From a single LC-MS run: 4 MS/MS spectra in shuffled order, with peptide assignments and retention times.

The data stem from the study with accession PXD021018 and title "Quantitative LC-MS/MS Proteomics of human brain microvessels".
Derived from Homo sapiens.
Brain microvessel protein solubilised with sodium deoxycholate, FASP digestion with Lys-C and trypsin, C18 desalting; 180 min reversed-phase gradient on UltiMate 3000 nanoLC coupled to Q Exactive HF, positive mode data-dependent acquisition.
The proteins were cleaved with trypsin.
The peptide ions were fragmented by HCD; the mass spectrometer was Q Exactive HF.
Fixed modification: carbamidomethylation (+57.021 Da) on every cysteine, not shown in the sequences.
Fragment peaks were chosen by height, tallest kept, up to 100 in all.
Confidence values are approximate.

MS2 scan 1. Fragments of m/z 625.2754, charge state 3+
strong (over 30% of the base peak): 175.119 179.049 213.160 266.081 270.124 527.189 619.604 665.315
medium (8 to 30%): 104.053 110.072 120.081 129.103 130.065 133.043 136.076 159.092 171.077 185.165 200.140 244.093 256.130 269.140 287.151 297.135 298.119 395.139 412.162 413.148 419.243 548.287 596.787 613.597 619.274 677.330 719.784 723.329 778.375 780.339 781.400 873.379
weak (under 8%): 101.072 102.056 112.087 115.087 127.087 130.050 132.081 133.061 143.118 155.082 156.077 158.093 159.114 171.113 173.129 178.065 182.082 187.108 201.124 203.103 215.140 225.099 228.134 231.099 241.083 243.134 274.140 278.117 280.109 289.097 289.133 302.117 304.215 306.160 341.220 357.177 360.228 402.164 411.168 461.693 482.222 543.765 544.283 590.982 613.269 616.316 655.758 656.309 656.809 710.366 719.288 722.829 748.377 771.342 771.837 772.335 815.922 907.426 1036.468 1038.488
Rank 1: QWDDHREETEELMR
Assignment confidence: 99%
Annotated peaks: 665.315 (y_10^2) | 619.604 (parent-NH3^3) | 175.119 (y_1) | 527.189 (b_4-H2O) | 413.148 (b_3-NH3) | 110.072 (imm H) | 780.339 (y_12^2) | 619.274 (parent-H2O^3) | 548.287 (y_4) | 419.243 (y_3) | 596.787 (y_9^2) | 778.375 (y_6) | 412.162 (b_3-H2O) | 719.784 (b_11-NH3^2) | 104.053 (imm M) | 287.151 (a_2) | 677.330 (y_5) | 297.135 (b_2-H2O) | 298.119 (b_2-NH3) | 873.379 (y_13^2) | 159.092 (imm W) | 656.809 (y_10-NH3^2) | 158.093 (y_1-NH3) | 112.087 (imm R-NH3) | 1036.468 (y_8) | 102.056 (imm E) | 722.829 (y_11^2) | 411.168 (b_6-NH3^2) | 101.072 (a_1) | 306.160 (y_2) | 289.133 (y_2-NH3) | 203.103 (int. ET-CO) | 656.309 (y_10-H2O^2) | 772.335 (y_12-NH3^2 13C) | 771.837 (y_12-NH3^2) | 231.099 (int. ET) | 215.140 (int. EL-CO) | 719.288 (b_11-H2O^2) | 482.222 (y_11^3) | 243.134 (int. EL) | 907.426 (y_7) | 302.117 (int. WD) | 771.342 (y_12-H2O^2)
Elution time: 43.2 minutes

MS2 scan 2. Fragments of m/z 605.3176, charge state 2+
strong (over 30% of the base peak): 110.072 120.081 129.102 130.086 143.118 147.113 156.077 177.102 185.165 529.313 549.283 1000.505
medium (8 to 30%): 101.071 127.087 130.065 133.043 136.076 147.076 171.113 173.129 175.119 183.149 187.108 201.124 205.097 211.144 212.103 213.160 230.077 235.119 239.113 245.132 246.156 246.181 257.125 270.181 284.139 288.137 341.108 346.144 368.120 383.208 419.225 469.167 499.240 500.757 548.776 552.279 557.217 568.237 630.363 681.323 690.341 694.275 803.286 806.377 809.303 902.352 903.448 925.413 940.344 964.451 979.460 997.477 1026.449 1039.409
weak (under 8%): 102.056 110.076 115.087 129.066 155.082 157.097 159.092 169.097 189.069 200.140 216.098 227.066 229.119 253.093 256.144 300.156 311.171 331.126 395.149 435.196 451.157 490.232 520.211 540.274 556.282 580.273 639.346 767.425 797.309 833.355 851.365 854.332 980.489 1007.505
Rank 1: IVDDHTPWVK
Assignment confidence: 99%
Annotated peaks: 185.165 (a_2) | 147.113 (y_1) | 529.313 (y_4) | 110.072 (imm H) | 129.102 (y_1-H2O) | 130.086 (y_1-NH3) | 213.160 (b_2) | 997.477 (y_8) | 469.167 (int. DDHT) | 681.323 (b_6) | 246.181 (y_2) | 548.776 (y_9^2) | 630.363 (y_5) | 499.240 (y_8^2) | 383.208 (int. PWV) | 368.120 (int. DDH) | 552.279 (a_5) | 979.460 (y_8-H2O) | 964.451 (b_8) | 767.425 (y_6) | 580.273 (b_5) | 159.092 (imm W) | 490.232 (y_8-H2O^2)
Elution time: 31.5 minutes

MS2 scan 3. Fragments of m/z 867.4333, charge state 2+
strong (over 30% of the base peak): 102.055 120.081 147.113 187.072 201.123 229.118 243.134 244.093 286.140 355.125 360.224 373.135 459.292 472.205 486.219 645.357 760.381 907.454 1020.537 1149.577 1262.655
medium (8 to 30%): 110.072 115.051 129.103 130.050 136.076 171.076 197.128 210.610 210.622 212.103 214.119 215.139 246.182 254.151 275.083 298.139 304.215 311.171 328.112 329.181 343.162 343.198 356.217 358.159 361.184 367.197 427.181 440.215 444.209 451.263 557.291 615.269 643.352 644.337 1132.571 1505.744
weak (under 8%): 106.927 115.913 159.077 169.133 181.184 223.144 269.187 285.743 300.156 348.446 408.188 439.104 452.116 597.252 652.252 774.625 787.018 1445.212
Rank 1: VEGGEIELFDGEVNVK
Assignment confidence: 99%
Annotated peaks: 201.123 (a_2) | 244.093 (int. EGG) | 907.454 (y_8) | 229.118 (b_2) | 645.357 (y_6) | 1020.537 (y_9) | 360.224 (y_3) | 187.072 (int. EG) | 459.292 (y_4) | 1149.577 (y_10) | 760.381 (y_7) | 243.134 (int. EI) | 373.135 (int. EGGE) | 1262.655 (y_11) | 472.205 (b_5) | 102.055 (imm E) | 286.140 (b_3) | 120.081 (imm F) | 147.113 (y_1) | 444.209 (a_5) | 214.119 (int. VN) | 246.182 (y_2) | 215.139 (int. EI-CO) | 343.162 (b_4) | 343.198 (y_3-NH3) | 115.051 (int. GG) | 1505.744 (y_14) | 129.103 (y_1-H2O) | 356.217 (int. IEL) | 300.156 (int. GEI) | 159.077 (int. EG-CO)
Elution time: 129.9 minutes

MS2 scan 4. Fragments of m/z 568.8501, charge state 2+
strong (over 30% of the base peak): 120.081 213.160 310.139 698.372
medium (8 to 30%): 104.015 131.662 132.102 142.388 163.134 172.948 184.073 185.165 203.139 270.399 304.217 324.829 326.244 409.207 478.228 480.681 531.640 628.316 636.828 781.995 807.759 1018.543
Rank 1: VLLLPPDVSAL
Assignment confidence: 99%
Annotated peaks: 213.160 (b_2) | 698.372 (y_7) | 310.139 (int. PPD) | 326.244 (b_3) | 185.165 (a_2) | 132.102 (y_1) | 409.207 (int. PPDV) | 203.139 (y_2)
Elution time: 165.3 minutes